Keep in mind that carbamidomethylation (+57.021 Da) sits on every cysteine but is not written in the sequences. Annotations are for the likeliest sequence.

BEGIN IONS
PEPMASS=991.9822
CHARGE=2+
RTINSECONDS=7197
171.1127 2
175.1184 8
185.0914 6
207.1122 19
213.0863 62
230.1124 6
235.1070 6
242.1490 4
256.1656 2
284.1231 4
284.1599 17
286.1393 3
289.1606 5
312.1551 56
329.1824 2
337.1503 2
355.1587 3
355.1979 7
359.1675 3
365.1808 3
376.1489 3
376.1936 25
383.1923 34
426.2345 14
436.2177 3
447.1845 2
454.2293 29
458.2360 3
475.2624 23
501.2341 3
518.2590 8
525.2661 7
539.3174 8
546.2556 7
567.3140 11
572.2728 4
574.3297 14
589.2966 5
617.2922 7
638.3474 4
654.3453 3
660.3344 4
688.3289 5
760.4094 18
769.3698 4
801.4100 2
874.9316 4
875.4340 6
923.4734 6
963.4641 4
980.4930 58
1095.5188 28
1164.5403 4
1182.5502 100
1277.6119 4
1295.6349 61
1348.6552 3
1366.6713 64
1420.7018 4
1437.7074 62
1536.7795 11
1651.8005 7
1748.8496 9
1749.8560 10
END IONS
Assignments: y1 +R at 175.1184, y2 +N at 289.1606, y3 +S at 376.1936, y4 +V at 475.2624, y5 +V at 574.3297, y6 +W at 760.4094, y7 +Y at 923.4734, y8 +G at 980.4930, y9 +D at 1095.5188, y10 +S at 1182.5502, y11 +L at 1295.6349, y12 +A at 1366.6713, y13 +A at 1437.7074, y14 +V at 1536.7795, y15 +D at 1651.8005, y16 +P at 1748.8496, y16(2+) at 874.9316, b2 +AY at 235.1070, b4 +PD at 447.1845, b5 +V at 546.2556, b6 +A at 617.2922, b7 +A at 688.3289, b8 +L at 801.4100, y3-NH3 at 359.1675, y4-NH3 at 458.2360, y8-NH3 at 963.4641, y10-H2O at 1164.5403, y12-H2O at 1348.6552, a2 at 207.1122, a5 at 518.2590, a6 at 589.2966, a7 at 660.3344, int VA at 171.1127, int PD-CO at 185.0914, int PD at 213.0863, int VAA at 242.1490, int AAL at 256.1656, int DVA at 286.1393, int PDV at 312.1551, int YPD at 376.1489, int PDVA at 383.1923, int PDVAA at 454.2293, int PDVAAL at 567.3140, y16(2+)+i at 875.4340, y16+i at 1749.8560
Sequences that fit:
  AYPDVAALSDGYWVVSNR (0.99)
Mods: none; Formula: C90H131N23O28; Monoisotopic mass: 1981.9534 Da; Error: -1.8 ppm; Explained intensity: 89%; From protein: Tripeptidyl-peptidase 1 (TPP1, O14773); Position in protein: 448-465; Species: Homo sapiens

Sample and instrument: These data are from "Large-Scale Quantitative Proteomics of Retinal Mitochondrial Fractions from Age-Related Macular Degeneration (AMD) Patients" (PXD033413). Organism of origin: Homo sapiens. Sample conditions: material: retinal pigment epithelium, organelle-enriched fraction; clinical group: no AMD (Minnesota Grading System stage 1). Digestion: trypsin. Data were collected on Orbitrap Fusion Lumos.